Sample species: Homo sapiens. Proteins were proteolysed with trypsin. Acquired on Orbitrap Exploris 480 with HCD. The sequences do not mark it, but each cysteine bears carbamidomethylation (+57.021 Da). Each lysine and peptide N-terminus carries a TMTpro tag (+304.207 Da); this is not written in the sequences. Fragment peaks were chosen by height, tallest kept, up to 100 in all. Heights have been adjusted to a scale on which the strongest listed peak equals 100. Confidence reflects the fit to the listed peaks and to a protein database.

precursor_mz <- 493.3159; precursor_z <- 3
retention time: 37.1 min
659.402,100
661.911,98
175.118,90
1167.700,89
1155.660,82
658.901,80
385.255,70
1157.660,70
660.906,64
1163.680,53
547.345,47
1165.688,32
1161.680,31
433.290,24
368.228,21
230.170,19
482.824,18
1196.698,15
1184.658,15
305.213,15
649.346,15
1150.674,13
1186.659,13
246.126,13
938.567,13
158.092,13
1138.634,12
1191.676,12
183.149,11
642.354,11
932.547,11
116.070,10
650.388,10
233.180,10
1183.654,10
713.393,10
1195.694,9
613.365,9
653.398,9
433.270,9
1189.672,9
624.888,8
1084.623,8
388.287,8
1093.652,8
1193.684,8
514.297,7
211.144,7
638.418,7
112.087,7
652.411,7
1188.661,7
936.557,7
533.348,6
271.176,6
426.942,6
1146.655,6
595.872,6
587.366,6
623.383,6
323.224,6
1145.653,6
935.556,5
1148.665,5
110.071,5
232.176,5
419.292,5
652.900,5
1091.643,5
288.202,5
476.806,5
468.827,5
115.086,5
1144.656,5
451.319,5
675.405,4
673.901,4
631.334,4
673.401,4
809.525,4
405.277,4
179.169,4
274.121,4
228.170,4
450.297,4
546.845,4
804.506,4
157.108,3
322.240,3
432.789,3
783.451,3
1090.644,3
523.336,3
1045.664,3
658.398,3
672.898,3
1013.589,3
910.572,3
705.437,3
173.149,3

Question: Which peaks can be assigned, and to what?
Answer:
y1	175.118
y2	288.202
y3	385.255
y4	514.297
y5	613.365
y6	1045.664
y6^2	523.336
b1	433.270
b2^2	433.290
b3^2	482.824
b4^2	547.345
b5^2	595.872
b6^2	652.411
y1-H2O	157.108
y1-NH3	158.092
y2-NH3	271.176
y3-NH3	368.228
a1	405.277
immonium R-NH3	112.087
whole tag	305.213

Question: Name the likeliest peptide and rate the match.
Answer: QKVEPLR
Match confidence: almost certain, 99%

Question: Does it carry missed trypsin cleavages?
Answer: 1, on the C-terminal side of K2.

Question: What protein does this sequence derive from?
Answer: Apolipoprotein A-I (APOA1, P02647), residues 141 to 147.

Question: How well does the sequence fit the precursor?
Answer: The error is -1.0 ppm relative to the theoretical m/z of 493.3164.

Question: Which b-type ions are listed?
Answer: b1, b2, b3, b4, b5 and b6.